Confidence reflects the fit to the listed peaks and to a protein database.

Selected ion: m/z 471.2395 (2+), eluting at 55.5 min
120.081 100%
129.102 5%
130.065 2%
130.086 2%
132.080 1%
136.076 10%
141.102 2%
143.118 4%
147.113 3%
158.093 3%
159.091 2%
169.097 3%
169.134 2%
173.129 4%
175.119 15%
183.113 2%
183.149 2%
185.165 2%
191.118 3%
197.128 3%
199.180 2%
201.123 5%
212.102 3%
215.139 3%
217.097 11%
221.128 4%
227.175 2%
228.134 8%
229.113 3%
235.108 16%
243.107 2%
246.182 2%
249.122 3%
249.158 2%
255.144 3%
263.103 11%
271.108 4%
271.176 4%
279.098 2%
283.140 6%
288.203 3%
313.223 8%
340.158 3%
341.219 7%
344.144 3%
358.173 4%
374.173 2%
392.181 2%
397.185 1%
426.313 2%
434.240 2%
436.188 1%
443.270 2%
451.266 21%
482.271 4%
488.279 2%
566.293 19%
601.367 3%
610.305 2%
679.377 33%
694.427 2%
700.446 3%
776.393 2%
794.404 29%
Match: FDLDYLR [almost certain, 99%]
Calculated monoisotopic mass: 940.4654 Da
Intensity explained: 65%
Backbone bonds with an ion: 6 of 6
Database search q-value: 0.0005
Observed mass: 940.464 Da
Order not fixed by the main ion series: none
What each peak is:
120.081: imm F
136.076: imm Y
158.093: y1-NH3
175.119: y1
235.108: a2
263.103: b2
271.176: y2-NH3
279.098: DY internal
288.203: y2
344.144: DLD internal
358.173: b3-H2O
392.181: LDY internal
434.240: y3-NH3
451.266: y3
566.293: y4
679.377: y5
776.393: y6-H2O
794.404: y6

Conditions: Sample conditions: organism: Metallosphaera javensis; material: whole cells; treatment: none (host monoculture). The peptides come from proteins digested with trypsin. Fragmentation was carried out by HCD, with Orbitrap Exploris 480 as the instrument.